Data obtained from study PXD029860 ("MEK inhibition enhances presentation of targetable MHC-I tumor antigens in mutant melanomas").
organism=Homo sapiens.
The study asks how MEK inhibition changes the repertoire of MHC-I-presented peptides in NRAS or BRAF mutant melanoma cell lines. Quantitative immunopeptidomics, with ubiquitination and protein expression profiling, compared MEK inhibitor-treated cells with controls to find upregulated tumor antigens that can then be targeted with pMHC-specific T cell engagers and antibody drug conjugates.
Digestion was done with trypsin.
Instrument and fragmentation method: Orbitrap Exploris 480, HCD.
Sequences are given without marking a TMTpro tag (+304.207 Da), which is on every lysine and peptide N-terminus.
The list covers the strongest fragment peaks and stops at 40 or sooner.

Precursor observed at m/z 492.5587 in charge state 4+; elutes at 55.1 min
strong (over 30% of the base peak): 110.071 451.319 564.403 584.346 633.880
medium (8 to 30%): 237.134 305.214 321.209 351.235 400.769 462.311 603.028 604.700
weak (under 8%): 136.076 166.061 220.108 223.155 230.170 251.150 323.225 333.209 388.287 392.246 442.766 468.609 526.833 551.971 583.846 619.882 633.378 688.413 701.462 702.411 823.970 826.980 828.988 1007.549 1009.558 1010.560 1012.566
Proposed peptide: SVKEDVHLK
Reliability: 99%
Also possible: none
Mods: only the fixed ones | Precursor error: +1.2 ppm | Share of listed intensity explained: 77% | Source protein: Eukaryotic translation initiation factor 4 gamma 3 (EIF4G3, O43432) | Location: 719-727 | Specificity: one end was not made by the enzyme | Order taken from the database: V2-K3
What each peak is:
* 451.319 = y1
* 564.403 = y2
* 701.462 = y3
* 351.235 = y3^2
* 400.769 = y4^2
* 392.246 = b1
* 462.311 = b3^2
* 526.833 = b4^2
* 584.346 = b5^2
* 633.880 = b6^2
* 702.411 = b7^2
* 468.609 = b7^3
* 223.155 = internal HL-28
* 237.134 = internal VH
* 251.150 = internal HL
* 110.071 = imm H
* 305.214 = tag ion